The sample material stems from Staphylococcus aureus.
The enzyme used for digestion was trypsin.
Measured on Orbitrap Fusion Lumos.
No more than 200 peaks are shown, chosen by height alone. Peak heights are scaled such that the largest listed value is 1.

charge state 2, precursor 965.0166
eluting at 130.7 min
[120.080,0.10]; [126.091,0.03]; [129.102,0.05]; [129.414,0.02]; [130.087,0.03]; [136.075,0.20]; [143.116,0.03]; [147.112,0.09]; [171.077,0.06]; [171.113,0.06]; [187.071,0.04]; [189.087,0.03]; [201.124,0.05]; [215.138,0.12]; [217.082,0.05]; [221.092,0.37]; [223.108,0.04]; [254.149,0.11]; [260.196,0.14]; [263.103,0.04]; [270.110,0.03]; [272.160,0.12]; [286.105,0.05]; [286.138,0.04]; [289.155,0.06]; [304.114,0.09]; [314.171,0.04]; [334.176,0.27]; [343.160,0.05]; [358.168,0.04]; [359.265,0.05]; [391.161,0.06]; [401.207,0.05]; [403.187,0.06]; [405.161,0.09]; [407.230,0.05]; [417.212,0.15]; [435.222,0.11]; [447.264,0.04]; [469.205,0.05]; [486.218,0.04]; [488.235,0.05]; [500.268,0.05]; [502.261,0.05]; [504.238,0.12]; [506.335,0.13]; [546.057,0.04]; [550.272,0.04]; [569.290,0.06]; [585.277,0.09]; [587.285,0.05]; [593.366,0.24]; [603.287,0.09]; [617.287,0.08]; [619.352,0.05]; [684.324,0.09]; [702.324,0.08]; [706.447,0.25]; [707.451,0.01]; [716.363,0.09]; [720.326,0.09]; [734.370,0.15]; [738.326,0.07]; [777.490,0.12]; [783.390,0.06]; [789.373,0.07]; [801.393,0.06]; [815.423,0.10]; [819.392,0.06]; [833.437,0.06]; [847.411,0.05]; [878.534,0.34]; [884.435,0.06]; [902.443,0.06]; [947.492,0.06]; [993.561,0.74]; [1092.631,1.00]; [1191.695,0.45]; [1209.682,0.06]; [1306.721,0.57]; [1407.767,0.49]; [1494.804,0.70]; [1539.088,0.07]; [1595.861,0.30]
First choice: YGLTSTDVVDTALSFVIK
Assignment confidence: confident
Alternatives: none in contention
PTMs: none
Chemical formula: C88H141N19O29
Precursor error: +2.3 ppm
Intensity explained: 77%
Species: Staphylococcus aureus
Precursor neutral mass: 1928.019 Da
Specificity: one end was not made by the enzyme
Residues the ladder does not order: Y1-G2
Interpreted peaks: 1092.631 = y10 | 993.561 = y9 | 1494.804 = y14 | 1306.721 = y12 | 1407.767 = y13 | 1191.695 = y11 | 221.092 = b2 | 878.534 = y8 | 1595.861 = y15 | 334.176 = b3 | 706.447 = y6 | 593.366 = y5 | 136.075 = immonium Y | 417.212 = b4-H2O | 260.196 = y2 | 506.335 = y4 | 272.160 = GLT internal | 215.138 = LT internal | 777.490 = y7 | 504.238 = b5-H2O | 254.149 = GLT-H2O internal | 435.222 = b4 | 120.080 = immonium F | 405.161 = TSTD internal | 147.112 = y1 | 720.326 = b7-H2O | 304.114 = STD internal | 738.326 = b7 | 819.392 = b8-H2O | 171.077 = TS-H2O internal | 171.113 = GL internal | 129.102 = y1-H2O | 359.265 = y3 | 407.230 = a4 | 217.082 = TD internal | 286.105 = STD-H2O internal | 201.124 = LS internal | 314.171 = DVV internal | 189.087 = TS internal | 143.116 = GL-CO internal | 130.087 = y1-NH3 | 707.451 = y6 iso1